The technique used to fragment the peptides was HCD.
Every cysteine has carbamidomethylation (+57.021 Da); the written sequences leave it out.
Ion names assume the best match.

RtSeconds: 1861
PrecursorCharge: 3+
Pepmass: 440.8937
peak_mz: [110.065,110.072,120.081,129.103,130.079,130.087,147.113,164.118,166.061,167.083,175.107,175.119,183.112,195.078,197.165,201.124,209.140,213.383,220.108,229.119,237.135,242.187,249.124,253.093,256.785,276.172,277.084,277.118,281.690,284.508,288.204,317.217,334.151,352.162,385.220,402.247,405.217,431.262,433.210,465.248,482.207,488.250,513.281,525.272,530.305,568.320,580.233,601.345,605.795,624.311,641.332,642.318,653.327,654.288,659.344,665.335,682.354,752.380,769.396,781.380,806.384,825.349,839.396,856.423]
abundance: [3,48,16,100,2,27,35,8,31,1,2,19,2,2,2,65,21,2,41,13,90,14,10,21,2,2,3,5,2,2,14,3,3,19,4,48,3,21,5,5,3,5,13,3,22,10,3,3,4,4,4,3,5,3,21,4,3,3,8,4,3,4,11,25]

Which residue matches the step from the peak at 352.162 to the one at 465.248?
The spacing comes out at 113.086. That corresponds to leucine or isoleucine (L/I), residue mass 113.084.

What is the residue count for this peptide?
Peptide length = 12 residues.

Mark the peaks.
y1 147.113, y3 317.217, y4 431.262, y5 568.320, y7 769.396, y8 856.423, b2 237.135, b3 352.162, b4 465.248, y1-H2O 129.103, y1-NH3 130.087, y2-H2O 242.187, y6-NH3 665.335, y8-NH3 839.396, b2-H2O++ 110.065, b3-H2O 334.151, a2 209.140, immonium H 110.072

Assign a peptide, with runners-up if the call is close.
1. VHDISSNHNGLK - 99%

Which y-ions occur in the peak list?
y1, y3, y4, y5, y7 and y8.